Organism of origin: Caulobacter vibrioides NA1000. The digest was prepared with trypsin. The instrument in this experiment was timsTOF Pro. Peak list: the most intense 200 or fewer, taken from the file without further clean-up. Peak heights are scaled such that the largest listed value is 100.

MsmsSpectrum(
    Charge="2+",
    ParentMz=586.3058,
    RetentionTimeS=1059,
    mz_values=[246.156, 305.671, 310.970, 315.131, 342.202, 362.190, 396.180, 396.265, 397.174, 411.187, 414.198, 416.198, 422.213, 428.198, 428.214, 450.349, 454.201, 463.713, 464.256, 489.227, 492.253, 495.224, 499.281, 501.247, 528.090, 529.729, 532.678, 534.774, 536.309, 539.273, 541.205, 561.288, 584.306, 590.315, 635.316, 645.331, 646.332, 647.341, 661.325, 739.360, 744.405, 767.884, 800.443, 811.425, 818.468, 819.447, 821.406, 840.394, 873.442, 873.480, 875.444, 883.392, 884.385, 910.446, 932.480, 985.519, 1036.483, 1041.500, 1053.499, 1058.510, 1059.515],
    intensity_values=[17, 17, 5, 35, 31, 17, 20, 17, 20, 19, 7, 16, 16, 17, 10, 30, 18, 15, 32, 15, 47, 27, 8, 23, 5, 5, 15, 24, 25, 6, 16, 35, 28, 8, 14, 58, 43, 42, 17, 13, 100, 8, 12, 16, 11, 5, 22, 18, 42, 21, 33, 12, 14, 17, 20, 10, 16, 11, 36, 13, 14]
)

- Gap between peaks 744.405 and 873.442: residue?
  Subtraction gives 129.037, which matches the residue mass of glutamate (E) (129.043).

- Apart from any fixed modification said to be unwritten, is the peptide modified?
  No, there is none to report.

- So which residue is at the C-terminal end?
  Arginine [R].

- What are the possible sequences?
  {"IGQEVGVQDAR": "firm, 99%"}

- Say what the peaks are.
  246.156: y2
315.131: int GQE
411.187: b4-NH3
414.198: int GQEV
428.214: b4
492.253: y9-H2O^2
501.247: y9^2
584.306: b6
645.331: y6
646.332: y6+i
744.405: y7
811.425: b8
873.442: y8
1041.500: y10-NH3
1058.510: y10
1059.515: y10+i

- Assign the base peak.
  The peak at m/z 744.405 comes from y7, that is, the last 7 residues (VGVQDAR), charge 1+.

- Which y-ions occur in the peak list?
  y2, y6, y7, y8, y9 and y10.

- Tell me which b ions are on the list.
  b4, b6 and b8.

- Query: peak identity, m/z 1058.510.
  The ion at m/z 1058.510 is y10, corresponding to the last 10 residues (GQEVGVQDAR), charge 1+.